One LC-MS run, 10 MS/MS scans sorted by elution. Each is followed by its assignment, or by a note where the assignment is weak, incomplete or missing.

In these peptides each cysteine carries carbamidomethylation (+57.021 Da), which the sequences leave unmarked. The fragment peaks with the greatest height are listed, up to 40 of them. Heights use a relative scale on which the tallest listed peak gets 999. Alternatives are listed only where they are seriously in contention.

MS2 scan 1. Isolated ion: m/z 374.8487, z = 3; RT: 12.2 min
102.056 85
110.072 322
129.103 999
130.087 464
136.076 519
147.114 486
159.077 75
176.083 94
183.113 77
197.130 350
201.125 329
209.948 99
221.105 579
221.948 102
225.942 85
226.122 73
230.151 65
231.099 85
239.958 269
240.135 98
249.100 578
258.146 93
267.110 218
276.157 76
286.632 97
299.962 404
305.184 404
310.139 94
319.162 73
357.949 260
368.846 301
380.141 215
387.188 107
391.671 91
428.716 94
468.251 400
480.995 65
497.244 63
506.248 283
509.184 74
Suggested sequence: EHMEKYGTK
Chance of being right: 99%
Assignments:
102.06: a1
110.07: Imm-H
129.10: y1-H2O
130.09: y1-NH3
136.08: Imm-Y
147.11: y1
159.08: internal GT
230.15: y2-H2O
240.14: internal EK-H2O
249.10: b2-H2O
258.15: internal EK
267.11: b2
305.18: y3
368.85: parent-H2O+++
380.14: b3-H2O
428.72: y7++
468.25: y4
497.24: y8++
509.18: b4-H2O

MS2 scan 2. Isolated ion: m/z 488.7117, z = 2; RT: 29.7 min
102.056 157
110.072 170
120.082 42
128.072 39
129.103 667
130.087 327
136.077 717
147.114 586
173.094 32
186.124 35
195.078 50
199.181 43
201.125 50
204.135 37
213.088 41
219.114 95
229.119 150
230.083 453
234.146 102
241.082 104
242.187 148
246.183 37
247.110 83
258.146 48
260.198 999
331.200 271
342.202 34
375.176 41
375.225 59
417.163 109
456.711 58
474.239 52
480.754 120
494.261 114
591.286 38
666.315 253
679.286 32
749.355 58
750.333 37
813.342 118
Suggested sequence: YM[Oxidation]GDYPSK
Chance of being right: 99%
Assignments:
129.10: y1-H2O
130.09: y1-NH3
136.08: Imm-Y
147.11: y1
234.15: y2
247.11: b2-CH4SO
331.20: y3
456.71: parent-CH4SO++
494.26: y4
591.29: y5-H2O
666.32: y6
749.36: y7-CH4SO
813.34: y7

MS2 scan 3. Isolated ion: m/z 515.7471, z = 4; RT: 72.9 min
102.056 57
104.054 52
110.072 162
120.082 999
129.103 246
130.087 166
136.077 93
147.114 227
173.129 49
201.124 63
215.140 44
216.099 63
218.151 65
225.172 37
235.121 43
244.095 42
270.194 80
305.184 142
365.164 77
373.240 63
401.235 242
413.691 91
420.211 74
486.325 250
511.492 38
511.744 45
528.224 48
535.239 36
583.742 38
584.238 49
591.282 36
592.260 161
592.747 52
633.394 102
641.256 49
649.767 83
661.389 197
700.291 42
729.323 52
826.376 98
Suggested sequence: RIMLFTNEDNPHGN[Deamidated]DSAK
Chance of being right: 99%
Assignments:
102.06: Imm-E
104.05: Imm-M
110.07: Imm-H
120.08: Imm-F
129.10: y1-H2O
130.09: y1-NH3
147.11: y1
201.12: y2-NH3
216.10: internal TN
218.15: y2
235.12: internal PH
244.10: internal NE
270.19: b2
305.18: y3
365.16: y7++
373.24: a3
401.24: b3
413.69: y8++
420.21: y4
511.49: parent-NH3++++
511.74: parent-NH3++++ iso1
528.22: y10++
535.24: y5
583.74: y11-H2O++
584.24: y11-NH3++
592.26: y6
592.75: y11++
633.39: a5
641.26: y12-NH3++
649.77: y12++
661.39: b5
700.29: y13++
729.32: y7
826.38: y8

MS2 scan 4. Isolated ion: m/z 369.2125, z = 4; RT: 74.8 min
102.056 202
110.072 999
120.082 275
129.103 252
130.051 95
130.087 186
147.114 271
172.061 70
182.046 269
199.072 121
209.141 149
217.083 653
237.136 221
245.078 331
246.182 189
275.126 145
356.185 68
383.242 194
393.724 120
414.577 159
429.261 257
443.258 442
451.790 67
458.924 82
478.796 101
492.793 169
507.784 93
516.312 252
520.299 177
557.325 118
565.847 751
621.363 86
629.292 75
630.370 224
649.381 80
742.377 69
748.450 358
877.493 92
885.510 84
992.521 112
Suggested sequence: VN[Deamidated]EVERLIHHVK
Chance of being right: 99%
Assignments:
102.06: Imm-E
110.07: Imm-H
129.10: y1-H2O
130.09: y1-NH3
147.11: y1
209.14: internal HV-CO
217.08: internal N[Deamidated]E-CO
237.14: internal HV
245.08: internal N[Deamidated]E
246.18: y2
275.13: internal HH
383.24: y3
451.79: y7++
458.92: y11+++
516.31: y8++
520.30: y4
565.85: y9++
621.36: y10-H2O++
630.37: y10++

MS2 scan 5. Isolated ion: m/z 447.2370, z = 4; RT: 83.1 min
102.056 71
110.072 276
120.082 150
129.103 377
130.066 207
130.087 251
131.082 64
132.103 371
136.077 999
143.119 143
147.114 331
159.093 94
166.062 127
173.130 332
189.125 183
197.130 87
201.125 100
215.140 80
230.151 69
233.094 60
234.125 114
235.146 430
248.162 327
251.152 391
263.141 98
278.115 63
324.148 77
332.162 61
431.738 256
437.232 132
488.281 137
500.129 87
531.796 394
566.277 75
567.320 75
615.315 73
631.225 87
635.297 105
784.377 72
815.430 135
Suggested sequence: IHWESASLLRSEETK
Chance of being right: 99%
Assignments:
102.06: Imm-E
110.07: Imm-H
129.10: y1-H2O
130.09: y1-NH3
147.11: y1
159.09: Imm-W
230.15: y2-H2O
248.16: y2
251.15: b2
431.74: y7++
437.23: b3
488.28: y8++
531.80: y9++
566.28: b4
567.32: y10++
635.30: b5-H2O

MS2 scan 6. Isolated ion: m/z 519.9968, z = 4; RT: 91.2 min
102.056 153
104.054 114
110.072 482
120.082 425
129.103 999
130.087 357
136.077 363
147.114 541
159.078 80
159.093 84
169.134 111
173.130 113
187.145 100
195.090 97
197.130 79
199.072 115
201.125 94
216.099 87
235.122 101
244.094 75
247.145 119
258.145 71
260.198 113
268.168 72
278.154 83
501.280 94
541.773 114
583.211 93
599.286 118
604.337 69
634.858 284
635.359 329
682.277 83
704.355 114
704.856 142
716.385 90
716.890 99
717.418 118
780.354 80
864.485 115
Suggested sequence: NEMGHTPLDYAREGEVMK
Chance of being right: 90%
Assignments:
102.06: Imm-E
104.05: Imm-M
110.07: Imm-H
129.10: y1-H2O
130.09: y1-NH3
136.08: Imm-Y
147.11: y1
216.10: a2
244.09: b2
278.15: y2
541.77: y9++
599.29: y10++
704.36: y12++
704.86: y12++ iso1

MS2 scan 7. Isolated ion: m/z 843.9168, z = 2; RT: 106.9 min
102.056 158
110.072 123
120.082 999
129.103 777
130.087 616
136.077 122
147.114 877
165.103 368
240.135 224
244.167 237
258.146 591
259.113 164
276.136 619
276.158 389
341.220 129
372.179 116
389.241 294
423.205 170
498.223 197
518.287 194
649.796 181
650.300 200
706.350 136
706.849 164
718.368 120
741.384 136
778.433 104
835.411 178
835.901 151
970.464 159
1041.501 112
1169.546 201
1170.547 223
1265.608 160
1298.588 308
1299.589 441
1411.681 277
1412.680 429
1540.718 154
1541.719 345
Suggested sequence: FQFFQRDAEELEK
Chance of being right: 99%
Assignments:
102.06: Imm-E
120.08: Imm-F
129.10: y1-H2O
130.09: y1-NH3
147.11: y1
258.15: y2-H2O
259.11: b2-NH3
276.14: b2
276.16: y2
372.18: internal EEL
389.24: y3
423.21: b3
518.29: y4
649.80: b10++
650.30: b10++ iso1
706.35: b11++
706.85: b11++ iso1
718.37: y6
835.41: parent-NH3++
1169.55: b9
1170.55: b9 iso1
1298.59: b10
1299.59: b10 iso1
1411.68: b11
1412.68: b11 iso1
1540.72: b12

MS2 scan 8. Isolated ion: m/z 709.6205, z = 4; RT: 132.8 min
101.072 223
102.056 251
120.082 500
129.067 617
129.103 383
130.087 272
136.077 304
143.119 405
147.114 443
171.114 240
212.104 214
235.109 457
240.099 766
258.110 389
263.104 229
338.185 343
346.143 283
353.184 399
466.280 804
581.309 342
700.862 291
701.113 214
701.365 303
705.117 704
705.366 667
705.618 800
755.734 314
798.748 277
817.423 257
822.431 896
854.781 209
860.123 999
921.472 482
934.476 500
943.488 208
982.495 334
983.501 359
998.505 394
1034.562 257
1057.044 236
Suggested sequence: EQLAELRQEFLRQEDQLQDYRK
Chance of being right: 90%
Assignments:
101.07: Imm-Q
102.06: a1
120.08: Imm-F
129.10: y1-H2O
130.09: y1-NH3
136.08: Imm-Y
147.11: y1
240.10: b2-H2O
258.11: b2
353.18: b3-H2O
466.28: y3
581.31: y4
705.12: parent-H2O++++
705.37: parent-NH3++++
705.62: parent-NH3++++ iso1
755.73: y17+++
798.75: y18+++
822.43: y19+++
860.12: y20+++
934.48: y14++
943.49: b15++
998.51: y15++

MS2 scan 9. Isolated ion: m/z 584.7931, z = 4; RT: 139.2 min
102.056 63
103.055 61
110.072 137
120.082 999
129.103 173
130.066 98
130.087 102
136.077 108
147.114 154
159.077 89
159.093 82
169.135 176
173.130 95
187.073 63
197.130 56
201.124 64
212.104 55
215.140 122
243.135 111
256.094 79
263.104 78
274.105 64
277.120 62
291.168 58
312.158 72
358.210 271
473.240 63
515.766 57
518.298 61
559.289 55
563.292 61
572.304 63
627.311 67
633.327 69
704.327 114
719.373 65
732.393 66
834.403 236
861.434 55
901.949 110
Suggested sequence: FN[Deamidated]ASIAYDRHLWEVDVQGSK
Chance of being right: 90%
Assignments:
102.06: Imm-E
110.07: Imm-H
120.08: Imm-F
129.10: y1-H2O
130.09: y1-NH3
136.08: Imm-Y
147.11: y1
159.08: internal AS
159.09: Imm-W
173.13: internal SI-CO
187.07: internal N[Deamidated]A
201.12: internal SI
256.09: internal N[Deamidated]AS-H2O
263.10: b2
274.11: internal N[Deamidated]AS
291.17: y3
518.30: y5
633.33: y6
732.39: y7
861.43: y8
901.95: y15++

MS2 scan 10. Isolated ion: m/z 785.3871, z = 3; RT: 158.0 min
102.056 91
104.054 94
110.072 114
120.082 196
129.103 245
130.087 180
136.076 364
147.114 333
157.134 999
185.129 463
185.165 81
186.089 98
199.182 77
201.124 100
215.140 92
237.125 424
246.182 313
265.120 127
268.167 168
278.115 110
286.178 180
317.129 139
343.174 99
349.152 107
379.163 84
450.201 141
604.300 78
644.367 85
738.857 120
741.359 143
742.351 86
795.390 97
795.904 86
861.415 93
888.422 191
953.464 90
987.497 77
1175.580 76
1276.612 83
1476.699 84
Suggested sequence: AITYNAMLAETSTVFHQN[Deamidated]DVK
Chance of being right: 60%
Could also be: AITYNAMLAETSTVFHQ[Deamidated]NDVK (35%)
The site of the modification is ambiguous.
Assignments for the first candidate:
102.06: Imm-E
104.05: Imm-M
110.07: Imm-H
120.08: Imm-F
129.10: y1-H2O
130.09: y1-NH3
136.08: Imm-Y
147.11: y1
157.13: a2
185.13: b2
186.09: internal NA
201.12: internal TV
215.14: internal IT
237.13: internal TY-CO
246.18: y2
265.12: internal TY
268.17: b3-H2O
278.12: internal YN
286.18: b3
317.13: internal NAM
349.15: internal YNA
379.16: internal TYN
450.20: internal TYNA
604.30: y5
738.86: y13++
741.36: y6
795.39: y14++
861.42: b8-NH3
888.42: y7
953.46: y17++
987.50: y8
1175.58: y10
1276.61: y11
1476.70: y13

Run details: The sample was sourced from Homo sapiens. Sample conditions: method: Q Exactive, LC-MS/MS. enzyme=trypsin. Fragmentation | HCD.